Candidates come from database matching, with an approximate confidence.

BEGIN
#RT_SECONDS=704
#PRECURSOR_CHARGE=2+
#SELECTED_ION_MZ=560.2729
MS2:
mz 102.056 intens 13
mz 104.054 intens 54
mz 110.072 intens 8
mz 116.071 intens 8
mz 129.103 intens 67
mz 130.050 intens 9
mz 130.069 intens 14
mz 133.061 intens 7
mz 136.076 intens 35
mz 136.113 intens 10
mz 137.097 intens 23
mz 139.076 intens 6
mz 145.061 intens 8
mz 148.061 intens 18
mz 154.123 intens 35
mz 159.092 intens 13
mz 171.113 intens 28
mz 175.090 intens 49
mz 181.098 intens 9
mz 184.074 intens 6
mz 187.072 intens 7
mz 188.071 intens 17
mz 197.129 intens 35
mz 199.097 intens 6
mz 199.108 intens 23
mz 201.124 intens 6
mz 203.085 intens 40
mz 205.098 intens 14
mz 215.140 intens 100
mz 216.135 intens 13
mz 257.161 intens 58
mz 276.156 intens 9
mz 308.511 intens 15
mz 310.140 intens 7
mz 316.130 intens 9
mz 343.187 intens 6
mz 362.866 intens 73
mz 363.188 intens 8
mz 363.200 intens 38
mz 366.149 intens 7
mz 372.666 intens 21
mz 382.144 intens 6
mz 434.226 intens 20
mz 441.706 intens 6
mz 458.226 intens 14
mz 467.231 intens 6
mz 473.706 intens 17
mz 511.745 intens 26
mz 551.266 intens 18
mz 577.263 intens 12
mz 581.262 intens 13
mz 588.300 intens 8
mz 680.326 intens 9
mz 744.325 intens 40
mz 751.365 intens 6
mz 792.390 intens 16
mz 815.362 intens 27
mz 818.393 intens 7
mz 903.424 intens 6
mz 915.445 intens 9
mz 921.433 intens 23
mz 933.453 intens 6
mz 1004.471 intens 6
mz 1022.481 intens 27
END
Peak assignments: y1 +W = 205.098, y4 +KDE = 577.263, y6 +SK = 792.390, y7 +E = 921.433, y8 +T = 1022.481, y8^2 = 511.745, b2 +PT = 199.108, b8 = 915.445, b8^2 = 458.226, y2-H2O = 316.130, y7-H2O = 903.424, y8-H2O = 1004.471, b2-H2O = 181.098, b3-H2O = 310.140, a2 = 171.113, precursor-H2O^2 = 551.266, imm(E) = 102.056, imm(W) = 159.092
Top candidate: PTESKKDEW
Probability correct: 99%
PTMs: none; Precursor mass error: +6.1 ppm; Backbone bonds with an ion: 5 of 8; From protein: Microtubule-associated protein 2 (Map2, P20357); Taxon: Mus musculus; Neutral mass: 1118.531 Da; Residues the ladder does not order: S4-K5, K6-E8

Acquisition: Sampled organism(s): Mus musculus. The sample: material: brain; strain: C57BL/KS; genotype: Lepr db/+; health: lean control; time: age 15 weeks. Digestion: none; peptides measured without protease treatment. Precursors were fragmented using HCD.